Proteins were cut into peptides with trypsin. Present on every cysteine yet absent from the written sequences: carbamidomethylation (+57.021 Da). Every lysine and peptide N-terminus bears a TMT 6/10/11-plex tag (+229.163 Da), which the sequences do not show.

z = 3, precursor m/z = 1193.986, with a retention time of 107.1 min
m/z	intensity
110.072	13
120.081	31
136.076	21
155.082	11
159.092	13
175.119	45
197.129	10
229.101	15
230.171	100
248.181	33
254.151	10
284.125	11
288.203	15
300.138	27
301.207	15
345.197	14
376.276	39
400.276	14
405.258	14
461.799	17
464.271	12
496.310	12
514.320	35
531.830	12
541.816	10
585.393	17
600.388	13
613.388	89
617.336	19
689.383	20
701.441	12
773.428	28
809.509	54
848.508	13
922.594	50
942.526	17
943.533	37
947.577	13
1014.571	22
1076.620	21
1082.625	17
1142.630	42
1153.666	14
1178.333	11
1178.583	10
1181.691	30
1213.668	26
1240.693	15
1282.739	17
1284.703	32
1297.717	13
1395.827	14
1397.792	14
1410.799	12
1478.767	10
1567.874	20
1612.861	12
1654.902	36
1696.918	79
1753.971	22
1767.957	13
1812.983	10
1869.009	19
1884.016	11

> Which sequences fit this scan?
AVNVPVLCASGLSDVTAPMAIAAGAAGIGVGSAINR
Chance of being right: 0.99
Lower-ranked matches: none

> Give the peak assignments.
y1 175.12
internal-VP 197.13
internal-PM 229.10
intact tag 230.17
internal-APM 300.14
b1 301.21
b2 400.28
b3-H2O 496.31
b3 514.32
a4 585.39
b4 613.39
y6 617.34
y8 773.43
b6 809.51
b7 922.59
y10 943.53
y11 1014.57
b8 1082.63
y13 1142.63
b9 1153.67
y14 1213.67
b10 1240.69
y15 1284.70
b11 1297.72
y16 1397.79
b12 1410.80
b14 1612.86
y19 1696.92
y20 1767.96
b16 1812.98
y21 1869.01
b17 1884.02

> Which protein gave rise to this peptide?
DUF561 domain-containing protein (Synpcc7942_1137, Q31P52), residues 186 to 221.

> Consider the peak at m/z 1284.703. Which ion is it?
That's y15 at m/z 1284.703, in other words the last 15 residues (AAGAAGIGVGSAINR), charge 1+.

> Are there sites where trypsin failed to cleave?
None.

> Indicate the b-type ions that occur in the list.
b1, b2, b3, b4, b6, b7, b8, b9, b10, b11, b12, b14, b16 and b17.